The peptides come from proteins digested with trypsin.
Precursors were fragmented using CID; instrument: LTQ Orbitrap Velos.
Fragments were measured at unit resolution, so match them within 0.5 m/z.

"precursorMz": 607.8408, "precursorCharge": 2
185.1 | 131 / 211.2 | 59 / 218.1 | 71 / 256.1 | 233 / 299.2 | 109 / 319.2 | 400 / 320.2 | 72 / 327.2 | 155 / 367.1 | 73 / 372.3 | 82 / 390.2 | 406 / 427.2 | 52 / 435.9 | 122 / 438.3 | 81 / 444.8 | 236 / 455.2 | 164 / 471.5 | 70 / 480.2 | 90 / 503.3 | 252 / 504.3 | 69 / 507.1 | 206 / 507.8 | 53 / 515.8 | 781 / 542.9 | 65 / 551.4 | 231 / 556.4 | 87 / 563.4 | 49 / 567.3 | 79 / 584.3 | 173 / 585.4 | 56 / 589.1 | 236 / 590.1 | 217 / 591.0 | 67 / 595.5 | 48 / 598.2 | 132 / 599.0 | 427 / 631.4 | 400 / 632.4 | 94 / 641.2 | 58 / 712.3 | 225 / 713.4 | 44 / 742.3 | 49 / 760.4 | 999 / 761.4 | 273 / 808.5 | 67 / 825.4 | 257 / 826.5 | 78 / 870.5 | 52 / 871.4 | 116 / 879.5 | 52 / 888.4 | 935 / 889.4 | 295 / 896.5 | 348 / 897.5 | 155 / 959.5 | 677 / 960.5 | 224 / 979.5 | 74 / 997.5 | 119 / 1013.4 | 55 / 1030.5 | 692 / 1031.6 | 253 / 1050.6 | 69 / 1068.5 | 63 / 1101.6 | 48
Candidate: LAAAQEQLATAK - high, 99%
Formula: C52H91N15O18
Theoretical neutral mass: 1213.6667 Da
Explained intensity: 86%
Cleavages seen: 11 of 11
Order not shown by the fragments: none
Assigned peaks:
185.1 → b2
218.1 → y2
256.1 → b3
299.2 → a4
319.2 → y3
327.2 → b4
390.2 → y4
427.2 → a5
438.3 → b5-NH3
444.8 → y8++
455.2 → b5
480.2 → y9++
503.3 → y5
504.3 → y5 iso1
515.8 → y10++
551.4 → y11++
567.3 → b6-NH3
584.3 → b6
585.4 → b6 iso1
599.0 → precursor-H2O++
631.4 → y6
632.4 → y6 iso1
712.3 → b7
713.4 → b7 iso1
760.4 → y7
761.4 → y7 iso1
808.5 → b8-NH3
825.4 → b8
826.5 → b8 iso1
870.5 → y8-H2O
871.4 → y8-NH3
879.5 → b9-NH3
888.4 → y8
889.4 → y8 iso1
896.5 → b9
897.5 → b9 iso1
959.5 → y9
960.5 → y9 iso1
979.5 → b10-H2O
997.5 → b10
1013.4 → y10-NH3
1030.5 → y10
1031.6 → y10 iso1
1050.6 → b11-H2O
1068.5 → b11
1101.6 → y11